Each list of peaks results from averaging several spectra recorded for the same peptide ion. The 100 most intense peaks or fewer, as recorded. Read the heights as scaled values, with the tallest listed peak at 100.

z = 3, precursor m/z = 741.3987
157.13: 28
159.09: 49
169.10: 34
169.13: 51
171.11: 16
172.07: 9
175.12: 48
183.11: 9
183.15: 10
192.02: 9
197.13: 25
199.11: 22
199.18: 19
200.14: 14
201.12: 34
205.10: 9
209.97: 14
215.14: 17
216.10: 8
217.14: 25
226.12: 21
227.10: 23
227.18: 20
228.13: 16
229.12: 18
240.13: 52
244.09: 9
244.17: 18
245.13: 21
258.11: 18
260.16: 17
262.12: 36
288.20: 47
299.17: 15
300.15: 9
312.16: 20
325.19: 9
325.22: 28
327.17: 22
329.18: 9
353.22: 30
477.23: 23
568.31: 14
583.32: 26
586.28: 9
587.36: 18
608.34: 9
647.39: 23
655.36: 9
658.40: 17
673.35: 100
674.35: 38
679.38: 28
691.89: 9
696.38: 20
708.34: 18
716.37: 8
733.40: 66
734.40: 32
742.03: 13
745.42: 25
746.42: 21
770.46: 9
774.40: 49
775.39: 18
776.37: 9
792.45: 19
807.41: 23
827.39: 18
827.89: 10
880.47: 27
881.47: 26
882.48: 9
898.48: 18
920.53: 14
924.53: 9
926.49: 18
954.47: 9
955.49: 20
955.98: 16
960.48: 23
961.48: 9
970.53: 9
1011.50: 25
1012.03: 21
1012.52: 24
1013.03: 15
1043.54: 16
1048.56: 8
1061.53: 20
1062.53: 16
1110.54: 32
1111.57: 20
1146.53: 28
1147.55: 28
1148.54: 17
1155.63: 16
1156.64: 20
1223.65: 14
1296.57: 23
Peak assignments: imm(W) (159.09); b2+ (169.10); b3+ (240.13); internal-PVD (312.16); a4+ (325.22); internal-PSAA (327.17); b4+ (353.22); y4+ (477.23); internal-PSAALQ (568.31); b7+ (608.34); y6-H2O+ (655.36); y6+ (673.35); y6+ isotope (674.35); b8+ (679.38); y7+ (774.40); b9+ (792.45); b10+ (920.53); y17-H2O++ (926.49); y8+ (960.48); y8+ isotope (961.48); y9-H2O+ (1043.54); b11+ (1048.56); y9+ (1061.53); y9+ isotope (1062.53)
Candidate sequences: {"APAIPSAALQQLTWTPVDQSK": 0.99}
Matched intensity: 30%

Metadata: Sampled organism(s): Escherichia coli. The data were collected using HCD fragmentation.